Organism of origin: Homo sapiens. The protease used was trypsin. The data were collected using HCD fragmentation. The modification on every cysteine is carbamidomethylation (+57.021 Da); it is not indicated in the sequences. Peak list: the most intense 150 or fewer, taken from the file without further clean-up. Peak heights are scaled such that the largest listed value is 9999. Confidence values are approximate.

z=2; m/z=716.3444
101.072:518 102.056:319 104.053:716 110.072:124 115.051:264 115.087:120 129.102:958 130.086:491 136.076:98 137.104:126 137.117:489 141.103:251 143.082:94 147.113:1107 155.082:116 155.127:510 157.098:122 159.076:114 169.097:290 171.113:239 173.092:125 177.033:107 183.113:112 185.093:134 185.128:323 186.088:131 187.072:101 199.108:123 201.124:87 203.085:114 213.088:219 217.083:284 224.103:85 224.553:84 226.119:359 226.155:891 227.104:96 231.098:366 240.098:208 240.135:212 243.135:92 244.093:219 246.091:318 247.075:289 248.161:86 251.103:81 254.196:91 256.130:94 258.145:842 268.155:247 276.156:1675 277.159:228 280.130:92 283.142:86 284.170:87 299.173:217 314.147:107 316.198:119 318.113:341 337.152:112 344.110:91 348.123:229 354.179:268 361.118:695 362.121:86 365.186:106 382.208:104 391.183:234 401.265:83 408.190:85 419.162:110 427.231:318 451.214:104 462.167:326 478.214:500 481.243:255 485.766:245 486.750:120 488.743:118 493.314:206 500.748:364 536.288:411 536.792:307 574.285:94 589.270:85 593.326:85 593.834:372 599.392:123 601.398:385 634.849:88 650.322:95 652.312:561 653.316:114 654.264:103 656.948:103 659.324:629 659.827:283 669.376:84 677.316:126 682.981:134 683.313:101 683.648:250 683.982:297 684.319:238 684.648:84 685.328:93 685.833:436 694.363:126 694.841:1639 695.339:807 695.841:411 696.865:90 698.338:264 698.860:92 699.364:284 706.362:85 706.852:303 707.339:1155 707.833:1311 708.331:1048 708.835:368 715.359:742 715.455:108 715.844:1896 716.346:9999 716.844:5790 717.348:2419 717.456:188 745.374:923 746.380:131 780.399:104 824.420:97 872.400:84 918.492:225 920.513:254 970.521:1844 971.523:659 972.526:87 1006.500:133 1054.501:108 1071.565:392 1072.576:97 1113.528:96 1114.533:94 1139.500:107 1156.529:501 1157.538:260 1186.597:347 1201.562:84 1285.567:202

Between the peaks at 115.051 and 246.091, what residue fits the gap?
That is a gap of 131.040, so it matches methionine (M) (residue mass 131.040).

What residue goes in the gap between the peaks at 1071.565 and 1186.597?
Subtraction gives 115.032, which matches the residue mass of aspartate (D) (115.027).

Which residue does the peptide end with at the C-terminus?
Lysine (K)

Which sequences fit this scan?
[Carbamyl]-AMDTPKPAVSDEK
Probability: 0.99

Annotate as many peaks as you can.
716.35 → precursor(2+)
716.84 → precursor(2+) iso1
717.35 → precursor(2+) iso2
970.52 → y9
276.16 → y2
707.83 → precursor-17(2+)
707.34 → precursor-18(2+)
147.11 → y1
708.33 → precursor-17(2+) iso1
129.10 → y1-18
745.37 → y7
226.16 → int. PK
258.15 → y2-18
104.05 → immonium M
361.12 → b3
971.52 → y9 iso1
659.32 → y12(2+)
1156.53 → b11
478.21 → y4
130.09 → y1-17
536.29 → y10(2+)
1071.57 → y10
708.84 → precursor-17(2+) iso2
1186.60 → y11
462.17 → b4
102.06 → immonium E
246.09 → b2
536.79 → y10(2+) iso1
169.10 → int. PA
247.08 → int. MD
217.08 → int. DT
659.83 → y12(2+) iso1
115.05 → b1
1157.54 → b11 iso1
141.10 → int. PA-28
485.77 → y9(2+)
171.11 → int. AV
391.18 → y3
348.12 → int. MDT
277.16 → y2 iso1
493.31 → int. PKPAV
1285.57 → b12
746.38 → y7 iso1
199.11 → int. TP
1139.50 → b11-17
1072.58 → y10 iso1
650.32 → y12-18(2+)
972.53 → y9 iso2
362.12 → b3 iso1

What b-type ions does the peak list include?
b1, b2, b3, b4, b11 and b12.